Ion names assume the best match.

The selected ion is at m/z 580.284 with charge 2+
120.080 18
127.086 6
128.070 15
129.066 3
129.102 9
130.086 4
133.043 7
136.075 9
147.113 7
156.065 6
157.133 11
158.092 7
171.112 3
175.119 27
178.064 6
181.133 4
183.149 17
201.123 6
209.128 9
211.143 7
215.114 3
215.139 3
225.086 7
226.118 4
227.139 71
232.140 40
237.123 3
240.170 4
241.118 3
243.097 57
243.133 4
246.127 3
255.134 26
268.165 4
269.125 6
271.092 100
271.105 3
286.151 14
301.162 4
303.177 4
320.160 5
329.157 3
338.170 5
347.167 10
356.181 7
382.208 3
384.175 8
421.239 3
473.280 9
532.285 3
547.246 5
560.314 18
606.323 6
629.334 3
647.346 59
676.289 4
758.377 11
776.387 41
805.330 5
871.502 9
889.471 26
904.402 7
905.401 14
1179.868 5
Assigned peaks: y1 (175.119) | y2 (303.177) | y4 (473.280) | y5 (560.314) | y6 (647.346) | y7 (776.387) | y8 (889.471) | b1 (156.065) | b2 (271.092) | b3 (384.175) | y1-NH3 (158.092) | y2-NH3 (286.151) | y6-H2O (629.334) | y7-H2O (758.377) | a1 (128.070) | a2 (243.097) | a3 (356.181) | internal-GL (171.112) | internal-LE-CO (215.139) | internal-LE (243.133)
What it could be:
* [Delta:H(2)C(2)]-EDLESSGLQR (probable, 90%)
Bonds covered: 8 of 9
Source protein: Jupiter microtubule associated homolog 1 (JPT1, Q9UK76)
Residues the ladder does not order: G7-L8

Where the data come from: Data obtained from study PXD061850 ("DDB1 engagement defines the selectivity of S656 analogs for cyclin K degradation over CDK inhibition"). Species sampled: Homo sapiens. The sample: strain: OCI-AML5; material: cells. The enzyme used for digestion was trypsin. Instrument and fragmentation method: Q Exactive HF, HCD.